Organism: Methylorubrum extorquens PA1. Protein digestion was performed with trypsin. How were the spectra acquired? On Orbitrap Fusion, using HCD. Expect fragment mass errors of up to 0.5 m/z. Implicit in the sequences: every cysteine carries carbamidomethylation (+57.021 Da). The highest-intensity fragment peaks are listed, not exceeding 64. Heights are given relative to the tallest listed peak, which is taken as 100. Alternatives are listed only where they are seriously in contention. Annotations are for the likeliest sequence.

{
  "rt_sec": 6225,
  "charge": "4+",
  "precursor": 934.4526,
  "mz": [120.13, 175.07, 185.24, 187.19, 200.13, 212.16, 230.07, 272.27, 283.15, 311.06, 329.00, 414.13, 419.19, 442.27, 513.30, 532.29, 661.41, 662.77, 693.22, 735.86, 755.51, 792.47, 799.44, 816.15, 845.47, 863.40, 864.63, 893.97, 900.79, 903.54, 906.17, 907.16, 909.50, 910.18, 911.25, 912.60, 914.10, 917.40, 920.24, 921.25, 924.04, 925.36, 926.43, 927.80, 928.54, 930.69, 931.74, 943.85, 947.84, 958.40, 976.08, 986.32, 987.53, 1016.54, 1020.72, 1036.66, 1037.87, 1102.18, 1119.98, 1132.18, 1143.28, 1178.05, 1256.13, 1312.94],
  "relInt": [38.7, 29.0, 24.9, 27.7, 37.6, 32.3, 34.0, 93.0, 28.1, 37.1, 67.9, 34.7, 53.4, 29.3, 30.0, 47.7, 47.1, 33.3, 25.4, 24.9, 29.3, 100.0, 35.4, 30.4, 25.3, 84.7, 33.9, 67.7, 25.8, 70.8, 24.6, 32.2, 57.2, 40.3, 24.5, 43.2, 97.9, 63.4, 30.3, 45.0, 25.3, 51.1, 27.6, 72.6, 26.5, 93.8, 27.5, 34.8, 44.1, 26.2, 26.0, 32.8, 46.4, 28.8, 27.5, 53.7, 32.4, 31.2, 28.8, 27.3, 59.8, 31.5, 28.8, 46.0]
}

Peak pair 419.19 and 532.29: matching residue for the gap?
The distance between the peaks is 113.10, which fits the residue mass of leucine or isoleucine (L/I), 113.08.

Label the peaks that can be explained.
* 175.07 = y1
* 272.27 = y2
* 419.19 = y3
* 532.29 = y4
* 661.41 = y5
* 792.47 = y6
* 863.40 = y7
* 230.07 = b3
* 329.00 = b4
* 442.27 = b5
* 513.30 = b6
* 907.16 = b17^2+
* 1178.05 = b23^2+
* 1312.94 = b26^2+
* 909.50 = b27^3+
* 958.40 = b28^3+
* 845.47 = y7-H2O
* 120.13 = immonium F

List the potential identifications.
GATVIAIMDPYGHEDELKAAAEAGVNTFAMELM(ox)PR
Assignment confidence: very strong, 99%

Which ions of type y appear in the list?
y1, y2, y3, y4, y5, y6 and y7.

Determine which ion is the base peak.
At m/z 792.47 the ion is y6, which denotes the last 6 residues (MELMPR), charge 1+.

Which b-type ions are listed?
b3, b4, b5, b6, b17, b23, b26, b27 and b28.